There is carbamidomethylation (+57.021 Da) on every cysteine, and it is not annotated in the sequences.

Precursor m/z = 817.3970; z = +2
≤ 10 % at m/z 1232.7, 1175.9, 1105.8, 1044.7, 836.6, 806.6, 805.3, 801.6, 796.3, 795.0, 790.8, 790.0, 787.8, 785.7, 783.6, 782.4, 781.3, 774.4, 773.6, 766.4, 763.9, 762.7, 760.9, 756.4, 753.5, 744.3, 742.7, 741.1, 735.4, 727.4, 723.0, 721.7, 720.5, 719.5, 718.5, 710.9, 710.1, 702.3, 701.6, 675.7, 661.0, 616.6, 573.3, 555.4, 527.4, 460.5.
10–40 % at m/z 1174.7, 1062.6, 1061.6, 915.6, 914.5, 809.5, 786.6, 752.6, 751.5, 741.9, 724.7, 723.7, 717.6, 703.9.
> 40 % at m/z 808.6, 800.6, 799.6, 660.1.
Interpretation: EADSGIFYYQNAKK
Chance of being right: 0.99
Chemical formula: C74H108N18O24
Intensity explained: 41%
Backbone bonds with an ion: 7 of 13
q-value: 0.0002
Measured neutral mass: 1632.779 Da
Order not shown by the fragments: E1-A2, S4-G5, Y9-Q10, N11-K14
What each peak is: 460.5 (y4); 555.4 (b6-H2O); 573.3 (b6); 660.1 (y11^2+); 702.3 (b7-H2O); 717.6 (y12^2+); 720.5 (b7); 751.5 (y6); 808.6 (precursor-H2O^2+); 914.5 (y7); 915.6 (y7 isotope); 1061.6 (y8); 1062.6 (y8 isotope); 1174.7 (y9); 1175.9 (y9 isotope)

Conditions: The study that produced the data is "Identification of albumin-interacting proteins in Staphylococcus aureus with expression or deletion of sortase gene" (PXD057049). Source species: Staphylococcus aureus. Sample details: genotype: wild type; treatment: albumin bait; extract: albumin pull-down. Proteolysis was carried out with trypsin. Instrument: LTQ Orbitrap Elite; fragmentation: CID. Fragment masses are of low resolution, good to about 0.5 m/z.